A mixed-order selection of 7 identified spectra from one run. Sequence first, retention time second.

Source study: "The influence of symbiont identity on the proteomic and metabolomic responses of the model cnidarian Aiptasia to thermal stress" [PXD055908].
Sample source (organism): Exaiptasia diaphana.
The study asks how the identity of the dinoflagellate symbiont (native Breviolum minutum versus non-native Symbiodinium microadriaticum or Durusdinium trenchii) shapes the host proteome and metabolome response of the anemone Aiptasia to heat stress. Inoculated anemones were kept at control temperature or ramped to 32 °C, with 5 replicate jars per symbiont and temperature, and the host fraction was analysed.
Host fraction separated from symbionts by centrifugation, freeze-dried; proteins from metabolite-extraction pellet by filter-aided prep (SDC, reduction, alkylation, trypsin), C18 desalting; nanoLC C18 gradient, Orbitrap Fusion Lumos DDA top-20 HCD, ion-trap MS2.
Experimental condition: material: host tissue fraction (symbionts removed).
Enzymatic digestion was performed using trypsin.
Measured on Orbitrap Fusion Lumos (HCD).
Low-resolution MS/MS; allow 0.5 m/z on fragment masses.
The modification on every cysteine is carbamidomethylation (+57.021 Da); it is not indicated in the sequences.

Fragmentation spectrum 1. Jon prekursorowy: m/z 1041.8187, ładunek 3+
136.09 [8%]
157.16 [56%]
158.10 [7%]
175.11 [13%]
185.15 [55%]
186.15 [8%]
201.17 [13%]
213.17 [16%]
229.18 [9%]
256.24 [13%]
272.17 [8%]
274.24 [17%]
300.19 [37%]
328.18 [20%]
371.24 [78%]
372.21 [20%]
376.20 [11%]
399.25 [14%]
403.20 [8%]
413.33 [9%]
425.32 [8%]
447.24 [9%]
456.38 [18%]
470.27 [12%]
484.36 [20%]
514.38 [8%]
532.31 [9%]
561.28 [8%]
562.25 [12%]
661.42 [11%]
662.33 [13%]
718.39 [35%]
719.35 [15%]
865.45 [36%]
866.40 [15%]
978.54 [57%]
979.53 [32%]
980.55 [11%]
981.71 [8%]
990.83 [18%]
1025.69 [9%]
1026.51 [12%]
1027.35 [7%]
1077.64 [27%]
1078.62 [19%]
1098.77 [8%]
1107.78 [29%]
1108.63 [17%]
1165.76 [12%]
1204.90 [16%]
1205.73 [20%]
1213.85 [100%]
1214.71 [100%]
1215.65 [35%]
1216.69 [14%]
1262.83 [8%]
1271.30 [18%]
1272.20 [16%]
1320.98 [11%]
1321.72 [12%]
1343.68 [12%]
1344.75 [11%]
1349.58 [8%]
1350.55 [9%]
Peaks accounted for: 175.11 is y1 +R, 274.24 is y2 +V, 403.20 is y3 +E, 532.31 is y4 +E, 661.42 is y5 +E, 718.39 is y6 +G, 865.45 is y7 +F, 978.54 is y8 +L, 1077.64 is y9 +V, 1214.71 is y10 +H, 1343.68 is y11 +E, 990.83 is y16++, 1107.78 is y18++ +YA, 1213.85 is y20++ +PD, 1271.30 is y21++ +D, 1320.98 is y22++ +V, 185.15 is b2 +AI, 256.24 is b3 +A, 371.24 is b4 +D, 484.36 is b5 +I, 514.38 is y4-H2O, 1098.77 is y18-H2O++, 456.38 is a5, 157.16 is a2 or y1-H2O, 136.09 is immonium Y, 372.21 is b4 isotope, 719.35 is y6 isotope, 866.40 is y7 isotope, 979.53 is y8 isotope, 1078.62 is y9 isotope, 1215.65 is y10 isotope, 1344.75 is y11 isotope
Match: AIADIVDPDYANTEEYEHVLFGEEEVR (almost certain, 99%)
Elution time: 69.8 minutes

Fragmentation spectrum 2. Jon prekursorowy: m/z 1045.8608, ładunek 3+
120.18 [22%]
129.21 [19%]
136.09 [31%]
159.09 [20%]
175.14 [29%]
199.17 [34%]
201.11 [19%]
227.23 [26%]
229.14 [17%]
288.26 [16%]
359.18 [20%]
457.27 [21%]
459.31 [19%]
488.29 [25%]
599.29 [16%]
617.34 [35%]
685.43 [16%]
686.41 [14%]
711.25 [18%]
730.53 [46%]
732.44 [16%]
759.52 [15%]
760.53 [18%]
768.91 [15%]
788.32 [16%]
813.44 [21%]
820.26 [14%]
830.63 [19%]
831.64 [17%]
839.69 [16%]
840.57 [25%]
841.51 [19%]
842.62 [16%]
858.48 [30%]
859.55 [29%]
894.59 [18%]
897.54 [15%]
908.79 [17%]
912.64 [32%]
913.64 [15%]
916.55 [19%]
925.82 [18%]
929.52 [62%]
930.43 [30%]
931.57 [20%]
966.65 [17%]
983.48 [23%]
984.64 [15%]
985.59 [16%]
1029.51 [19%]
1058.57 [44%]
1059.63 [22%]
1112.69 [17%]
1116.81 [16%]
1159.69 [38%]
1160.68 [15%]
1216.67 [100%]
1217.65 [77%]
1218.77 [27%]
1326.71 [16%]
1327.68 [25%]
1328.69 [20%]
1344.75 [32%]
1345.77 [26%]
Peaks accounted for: 175.14 is y1 +R, 288.26 is y2 +L, 359.18 is y3 +A, 488.29 is y4 +E, 617.34 is y5 +E, 730.53 is y6 +L, 858.48 is y7 +Q, 929.52 is y8 +A, 1058.57 is y9 +E, 1159.69 is y10 +T, 1216.67 is y11 +G, 1344.75 is y12 +Q, 227.23 is b2 +LI, 457.27 is b4 +TE, 685.43 is b6 +ID, 813.44 is b7 +K, 912.64 is b8 +V, 983.48 is b9 +A, 599.29 is y5-H2O, 1326.71 is y12-H2O, 1327.68 is y12-NH3, 894.59 is b8-H2O, 966.65 is b9-NH3, 199.17 is a2, 1112.69 is y20++ or b10, 136.09 is immonium Y, 913.64 is b8 isotope, 930.43 is y8 isotope, 984.64 is b9 isotope, 1059.63 is y9 isotope, 1160.68 is y10 isotope, 1217.65 is y11 isotope, 1328.69 is y12-NH3 isotope, 1345.77 is y12 isotope
Match: LITEIDKVAEDSYNSLQGTEAQLEEALR (almost certain, 99%)
Elution time: 80.6 minutes

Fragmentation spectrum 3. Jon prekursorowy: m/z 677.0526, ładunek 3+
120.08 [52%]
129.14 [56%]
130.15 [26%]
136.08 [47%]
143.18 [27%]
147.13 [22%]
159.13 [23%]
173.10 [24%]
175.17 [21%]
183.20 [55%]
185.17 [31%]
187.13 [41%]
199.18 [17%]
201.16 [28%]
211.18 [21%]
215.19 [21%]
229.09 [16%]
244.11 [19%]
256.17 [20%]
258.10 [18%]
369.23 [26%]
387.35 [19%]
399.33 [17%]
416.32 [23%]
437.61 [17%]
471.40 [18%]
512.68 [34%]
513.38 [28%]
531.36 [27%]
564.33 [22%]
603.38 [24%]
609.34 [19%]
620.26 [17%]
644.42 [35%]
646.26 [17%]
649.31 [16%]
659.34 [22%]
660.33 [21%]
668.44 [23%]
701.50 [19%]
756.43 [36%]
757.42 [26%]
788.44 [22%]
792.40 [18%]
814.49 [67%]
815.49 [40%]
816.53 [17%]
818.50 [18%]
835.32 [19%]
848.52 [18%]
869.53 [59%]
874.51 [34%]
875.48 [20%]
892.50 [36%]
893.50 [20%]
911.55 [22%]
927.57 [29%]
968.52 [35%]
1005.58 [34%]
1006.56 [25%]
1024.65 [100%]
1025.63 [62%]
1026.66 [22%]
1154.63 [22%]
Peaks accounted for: 175.17 is y1 +R, 416.32 is y3 +LQ, 531.36 is y4 +D, 644.42 is y5 +L, 814.49 is y7 +GI, 927.57 is y8 +I, 1024.65 is y9 +P, 620.26 is y11++ +TI, 603.38 is b7, 892.50 is b10 +TST, 1005.58 is b11 +I, 874.51 is b10-H2O, 215.19 is a3, 120.08 is immonium F, 815.49 is y7 isotope, 875.48 is b10-H2O isotope, 893.50 is b10 isotope, 1006.56 is b11 isotope, 1025.63 is y9 isotope
Match: KGGVGGFTSTIPIGILDLQR (almost certain, 99%)
Elution time: 63.9 minutes

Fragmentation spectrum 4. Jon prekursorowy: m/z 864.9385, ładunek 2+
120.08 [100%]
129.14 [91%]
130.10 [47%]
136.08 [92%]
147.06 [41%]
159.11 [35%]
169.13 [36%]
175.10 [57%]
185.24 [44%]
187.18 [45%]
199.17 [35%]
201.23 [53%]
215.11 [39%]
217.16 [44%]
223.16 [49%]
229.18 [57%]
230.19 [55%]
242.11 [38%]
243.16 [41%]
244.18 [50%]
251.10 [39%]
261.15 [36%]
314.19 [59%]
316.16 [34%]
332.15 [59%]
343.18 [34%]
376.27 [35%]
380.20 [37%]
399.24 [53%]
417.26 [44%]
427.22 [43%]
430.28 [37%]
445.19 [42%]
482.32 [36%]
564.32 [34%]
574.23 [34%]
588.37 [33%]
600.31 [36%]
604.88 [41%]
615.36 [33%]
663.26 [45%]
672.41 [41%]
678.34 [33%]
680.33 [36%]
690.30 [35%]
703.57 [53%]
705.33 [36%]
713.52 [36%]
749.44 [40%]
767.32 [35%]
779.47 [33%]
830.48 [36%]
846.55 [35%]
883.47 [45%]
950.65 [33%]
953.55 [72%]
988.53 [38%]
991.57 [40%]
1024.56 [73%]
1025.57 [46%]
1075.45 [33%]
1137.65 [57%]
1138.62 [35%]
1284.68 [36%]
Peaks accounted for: 147.06 is y1 +K, 430.28 is y4 +LLG, 779.47 is y7 +FSD, 953.55 is y9 +SS, 1024.56 is y10 +A, 1137.65 is y11 +L, 1284.68 is y12 +F, 217.16 is b2 +ES, 332.15 is b3 +D, 445.19 is b4 +I, 705.33 is b6 +FL, 129.14 is y1-H2O, 427.22 is b4-H2O, 120.08 is immonium F, 1025.57 is y10 isotope, 1138.62 is y11 isotope
Match: ESDIFLASSFSDLLGK (almost certain, 99%)
Elution time: 76.0 minutes

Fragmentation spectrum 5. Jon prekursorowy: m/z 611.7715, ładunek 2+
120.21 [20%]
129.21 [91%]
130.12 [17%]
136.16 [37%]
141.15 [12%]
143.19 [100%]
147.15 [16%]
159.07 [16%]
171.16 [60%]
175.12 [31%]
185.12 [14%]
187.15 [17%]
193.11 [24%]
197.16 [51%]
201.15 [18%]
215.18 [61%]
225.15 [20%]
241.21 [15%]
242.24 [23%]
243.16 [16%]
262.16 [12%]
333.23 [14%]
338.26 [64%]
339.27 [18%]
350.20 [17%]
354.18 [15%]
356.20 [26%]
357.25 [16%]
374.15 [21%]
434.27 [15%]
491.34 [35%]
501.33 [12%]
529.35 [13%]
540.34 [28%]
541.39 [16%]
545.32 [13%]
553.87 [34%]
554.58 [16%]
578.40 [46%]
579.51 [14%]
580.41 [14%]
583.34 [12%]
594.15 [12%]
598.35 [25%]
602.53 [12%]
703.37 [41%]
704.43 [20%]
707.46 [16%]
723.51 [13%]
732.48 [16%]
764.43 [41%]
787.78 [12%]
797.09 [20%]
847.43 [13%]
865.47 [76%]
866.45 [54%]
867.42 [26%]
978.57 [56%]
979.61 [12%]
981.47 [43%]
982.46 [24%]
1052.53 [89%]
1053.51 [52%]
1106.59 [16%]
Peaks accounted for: 175.12 is y1 +R, 338.26 is y2 +Y, 540.34 is y4 +SD, 703.37 is y5 +Y, 866.45 is y6 +Y, 981.47 is y7 +D, 491.34 is y7++, 1052.53 is y8 +A, 171.16 is b2 +AV, 242.24 is b3 +A, 357.25 is b4 +D, 143.19 is a2, 136.16 is immonium Y, 704.43 is y5 isotope, 982.46 is y7 isotope, 1053.51 is y8 isotope
Match: AVADYYSDYR (almost certain, 99%)
Elution time: 32.9 minutes

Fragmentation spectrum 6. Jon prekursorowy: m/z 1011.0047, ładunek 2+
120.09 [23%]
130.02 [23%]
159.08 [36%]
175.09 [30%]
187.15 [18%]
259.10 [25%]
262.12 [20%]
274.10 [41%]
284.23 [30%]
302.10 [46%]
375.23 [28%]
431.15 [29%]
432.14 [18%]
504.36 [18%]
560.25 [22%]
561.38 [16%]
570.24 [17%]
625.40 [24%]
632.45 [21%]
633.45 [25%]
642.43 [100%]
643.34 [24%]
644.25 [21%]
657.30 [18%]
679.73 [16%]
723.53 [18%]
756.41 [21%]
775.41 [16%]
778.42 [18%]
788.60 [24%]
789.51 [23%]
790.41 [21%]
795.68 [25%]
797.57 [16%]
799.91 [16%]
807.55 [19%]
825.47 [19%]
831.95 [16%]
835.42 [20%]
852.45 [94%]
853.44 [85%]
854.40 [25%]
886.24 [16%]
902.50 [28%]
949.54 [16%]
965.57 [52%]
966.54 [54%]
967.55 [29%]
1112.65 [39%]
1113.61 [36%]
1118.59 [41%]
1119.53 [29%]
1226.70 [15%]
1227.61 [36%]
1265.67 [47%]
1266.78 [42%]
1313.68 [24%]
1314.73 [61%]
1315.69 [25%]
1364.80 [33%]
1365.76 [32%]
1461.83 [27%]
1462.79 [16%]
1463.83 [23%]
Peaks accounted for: 175.09 is y1 +R, 642.43 is y5, 902.50 is y7 +LF, 1118.59 is y9 +SE, 1265.67 is y10 +F, 633.45 is y10++, 1364.80 is y11 +V, 1463.83 is y12 +V, 657.30 is b5, 756.41 is b6 +V, 431.15 is y3-NH3, 625.40 is y5-NH3, 723.53 is y12-H2O++, 284.23 is b2-NH3, 120.09 is immonium F, 643.34 is y5 isotope, 1266.78 is y10 isotope, 1365.76 is y11 isotope
Match: WNEQVVFSELFPPLCR (almost certain, 99%)
Elution time: 78.5 minutes

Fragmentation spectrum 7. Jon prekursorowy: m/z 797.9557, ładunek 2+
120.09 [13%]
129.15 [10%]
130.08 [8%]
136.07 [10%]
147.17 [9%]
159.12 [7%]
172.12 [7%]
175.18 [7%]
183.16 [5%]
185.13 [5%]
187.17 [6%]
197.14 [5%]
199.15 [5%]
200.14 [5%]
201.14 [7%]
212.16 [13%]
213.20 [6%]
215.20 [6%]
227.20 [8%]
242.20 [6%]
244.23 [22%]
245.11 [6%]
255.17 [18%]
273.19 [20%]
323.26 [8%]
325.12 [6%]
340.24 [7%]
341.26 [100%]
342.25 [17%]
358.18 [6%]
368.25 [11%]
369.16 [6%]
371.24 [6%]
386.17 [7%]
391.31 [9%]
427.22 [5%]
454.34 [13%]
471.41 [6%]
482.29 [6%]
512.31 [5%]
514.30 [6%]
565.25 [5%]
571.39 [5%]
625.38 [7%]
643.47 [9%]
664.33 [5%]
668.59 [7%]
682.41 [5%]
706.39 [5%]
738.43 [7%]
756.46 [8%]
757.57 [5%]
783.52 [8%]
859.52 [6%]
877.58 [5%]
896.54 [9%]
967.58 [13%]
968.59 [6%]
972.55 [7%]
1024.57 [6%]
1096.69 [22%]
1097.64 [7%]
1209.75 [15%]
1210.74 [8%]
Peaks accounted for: 147.17 is y1 +K, 244.23 is y2 +P, 341.26 is y3 +P, 454.34 is y4 +I, 668.59 is y6 +TI, 783.52 is y7 +D, 896.54 is y8 +L, 967.58 is y9 +A, 1096.69 is y10 +E, 1209.75 is y11 +L, 172.12 is b2 +GN, 273.19 is b3 +T, 386.17 is b4 +L, 129.15 is y1-H2O, 227.20 is y2-NH3, 323.26 is y3-H2O, 255.17 is b3-H2O, 368.25 is b4-H2O, 482.29 is b5-NH3, 682.41 is b7-NH3, 358.18 is a4, 471.41 is a5, 968.59 is y9 isotope, 1097.64 is y10 isotope, 1210.74 is y11 isotope
Match: GNTLLEALDTIIPPK (almost certain, 99%)
Elution time: 75.6 minutes